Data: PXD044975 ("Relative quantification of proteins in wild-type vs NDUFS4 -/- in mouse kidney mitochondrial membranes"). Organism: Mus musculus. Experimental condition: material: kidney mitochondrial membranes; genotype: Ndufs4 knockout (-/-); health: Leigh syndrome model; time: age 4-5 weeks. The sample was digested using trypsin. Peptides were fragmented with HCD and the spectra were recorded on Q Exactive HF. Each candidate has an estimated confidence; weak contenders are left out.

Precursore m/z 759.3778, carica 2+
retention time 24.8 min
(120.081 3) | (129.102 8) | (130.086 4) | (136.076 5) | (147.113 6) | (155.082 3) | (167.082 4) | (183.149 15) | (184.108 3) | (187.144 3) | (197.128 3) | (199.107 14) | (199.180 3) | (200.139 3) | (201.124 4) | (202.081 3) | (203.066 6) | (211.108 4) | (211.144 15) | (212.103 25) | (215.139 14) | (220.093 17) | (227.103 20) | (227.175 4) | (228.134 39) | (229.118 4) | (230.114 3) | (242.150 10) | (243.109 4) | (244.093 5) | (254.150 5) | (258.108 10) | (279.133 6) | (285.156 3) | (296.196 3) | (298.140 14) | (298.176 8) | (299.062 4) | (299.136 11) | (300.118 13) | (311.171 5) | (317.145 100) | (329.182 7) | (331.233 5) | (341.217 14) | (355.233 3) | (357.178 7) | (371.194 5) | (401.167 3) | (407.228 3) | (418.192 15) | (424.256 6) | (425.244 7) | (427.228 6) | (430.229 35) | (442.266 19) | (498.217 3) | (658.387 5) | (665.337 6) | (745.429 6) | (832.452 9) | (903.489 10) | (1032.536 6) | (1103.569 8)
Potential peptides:
#1 TSPEAEASSGGGGVALK: 90%
PTMs: none; Calculated monoisotopic mass: 1516.7369 Da; Precursor mass error: +2.7 ppm; Share of listed intensity explained: 11%; Backbone bonds with an ion: 8 of 16; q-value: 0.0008; Taxon: Mus musculus; Neutral mass: 1516.741 Da; Cleavage: one end was not made by the enzyme
Fragment ions:
| m/z | ion |
|---|---|
| 903.489 | y11 |
| 832.452 | y10 |
| 129.102 | y1-H2O |
| 1103.569 | y13 |
| 147.113 | y1 |
| 1032.536 | y12 |
| 665.337 | y15++ |
| 658.387 | y8 |
| 331.233 | y3 |
| 130.086 | y1-NH3 |